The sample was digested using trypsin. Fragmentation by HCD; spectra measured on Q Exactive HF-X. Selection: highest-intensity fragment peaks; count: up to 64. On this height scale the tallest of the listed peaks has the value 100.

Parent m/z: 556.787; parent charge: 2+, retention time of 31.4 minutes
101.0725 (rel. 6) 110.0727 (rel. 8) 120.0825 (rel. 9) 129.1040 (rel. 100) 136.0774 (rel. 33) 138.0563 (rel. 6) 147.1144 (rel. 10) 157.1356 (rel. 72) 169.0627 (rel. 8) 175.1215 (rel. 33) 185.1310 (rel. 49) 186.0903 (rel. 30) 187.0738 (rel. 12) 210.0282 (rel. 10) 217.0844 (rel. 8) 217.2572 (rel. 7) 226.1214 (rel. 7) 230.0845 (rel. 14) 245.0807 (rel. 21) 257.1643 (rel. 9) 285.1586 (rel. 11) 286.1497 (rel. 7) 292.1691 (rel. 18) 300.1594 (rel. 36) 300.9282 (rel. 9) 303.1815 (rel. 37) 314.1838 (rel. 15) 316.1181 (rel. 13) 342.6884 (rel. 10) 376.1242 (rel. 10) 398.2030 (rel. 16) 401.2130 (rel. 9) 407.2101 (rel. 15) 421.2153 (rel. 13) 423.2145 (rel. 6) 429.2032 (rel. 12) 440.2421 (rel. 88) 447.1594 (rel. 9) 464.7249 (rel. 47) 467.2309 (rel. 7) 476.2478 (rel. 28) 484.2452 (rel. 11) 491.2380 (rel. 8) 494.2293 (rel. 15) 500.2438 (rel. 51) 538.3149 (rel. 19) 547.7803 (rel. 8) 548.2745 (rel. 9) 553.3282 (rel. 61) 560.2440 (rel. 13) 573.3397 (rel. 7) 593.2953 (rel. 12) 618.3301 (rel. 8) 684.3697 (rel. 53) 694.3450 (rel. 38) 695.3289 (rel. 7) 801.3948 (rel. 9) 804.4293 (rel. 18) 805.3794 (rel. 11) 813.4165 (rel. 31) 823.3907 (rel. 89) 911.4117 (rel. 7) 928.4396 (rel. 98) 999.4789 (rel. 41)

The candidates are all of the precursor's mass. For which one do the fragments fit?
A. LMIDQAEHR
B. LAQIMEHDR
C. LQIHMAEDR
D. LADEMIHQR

LADEMIHQR, option D. The matched b and y ions number 4 for A, 6 for B, 3 for C and 16 for D.

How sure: firm
Fragment matches: immonium Q at 101.07, immonium H at 110.07, a2 at 157.14, y1 at 175.12, b2 at 185.13, AD internal at 187.07, DE-CO internal at 217.08, DE internal at 245.08, b3 at 300.16, y2 at 303.18, ADE internal at 316.12, y5(2+) at 342.69, DEM internal at 376.12, y6-H2O(2+) at 398.20, y6(2+) at 407.21, y3-NH3 at 423.21, b4 at 429.20, y3 at 440.24, ADEM internal at 447.16, y7(2+) at 464.72, y8-H2O(2+) at 491.24, y8(2+) at 500.24, precursor-H2O(2+) at 547.78, precursor-NH3(2+) at 548.27, y4 at 553.33, b5 at 560.24, y5 at 684.37, y6 at 813.42, y7-NH3 at 911.41, y7 at 928.44, y8 at 999.48
Probably mixed in: YKETVMMGR (2+), giving b2 at 292.17, b3 at 421.22, y4 at 494.23, y5 at 593.30, y6 at 694.35, y7 at 823.39